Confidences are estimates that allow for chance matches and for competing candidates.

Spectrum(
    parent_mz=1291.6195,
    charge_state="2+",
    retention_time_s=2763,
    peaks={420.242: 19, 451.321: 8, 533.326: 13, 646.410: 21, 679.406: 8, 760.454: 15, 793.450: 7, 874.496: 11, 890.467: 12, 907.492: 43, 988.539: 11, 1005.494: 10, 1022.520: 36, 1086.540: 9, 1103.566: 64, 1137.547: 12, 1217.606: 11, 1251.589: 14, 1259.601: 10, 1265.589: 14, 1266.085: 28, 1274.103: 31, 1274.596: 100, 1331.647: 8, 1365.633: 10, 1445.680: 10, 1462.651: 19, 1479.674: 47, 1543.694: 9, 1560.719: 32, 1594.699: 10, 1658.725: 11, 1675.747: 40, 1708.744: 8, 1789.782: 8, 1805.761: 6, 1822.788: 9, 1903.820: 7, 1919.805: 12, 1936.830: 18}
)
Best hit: [TMTpro]-DIINNNDNNNDDNNNNK[TMTpro]
Confidence: 99%
PTMs: a TMTpro tag on the N-terminus and a TMTpro tag on K17; Chemical formula: C90[13C]14H166N30[15N]4O42; Precursor error: -0.2 ppm; Cleavages seen: 15 of 16; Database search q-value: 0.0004; Species: Plasmodium falciparum; Observed mass: 2581.224 Da; Residues the ladder does not order: none
Peaks accounted for:
  1103.566 b_7
  1479.674 y_10
  907.492 y_5
  1675.747 b_12
  1022.520 y_6
  1560.719 b_11
  646.410 b_3
  420.242 b_1
  1462.651 y_10-NH3
  1936.830 y_14
  760.454 b_4
  1251.589 y_8
  533.326 b_2
  1919.805 y_14-NH3
  1137.547 y_7
  890.467 y_5-NH3
  1217.606 b_8
  874.496 b_5
  1658.725 b_12-NH3
  988.539 b_6
  1594.699 y_11
  1005.494 y_6-NH3
  1365.633 y_9
  1543.694 b_11-NH3
  1822.788 y_13
  1086.540 b_7-NH3
  679.406 y_3
  1789.782 b_13
  451.321 y_1
  1331.647 b_9
  1708.744 y_12
  793.450 y_4
  1903.820 b_14
  1805.761 y_13-NH3

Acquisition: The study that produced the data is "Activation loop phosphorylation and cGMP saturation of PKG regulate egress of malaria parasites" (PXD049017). Organism: Plasmodium falciparum 3D7. Experimental condition: strain: 3D7; material: schizonts; treatment: compound 2 for 2 h then washout for 15 min; extract: phosphopeptides (SMOAC TiO2 and Fe-NTA), high pH reversed-phase fraction; tmt mix: PKG-GFP control, pkg T695A and pkg T695E lines (rapamycin treated), 3 biological x 2 technical replicates; fraction: 4. Digestion of the proteins employed trypsin. The spectra come from Orbitrap Eclipse, and fragmentation was by CID.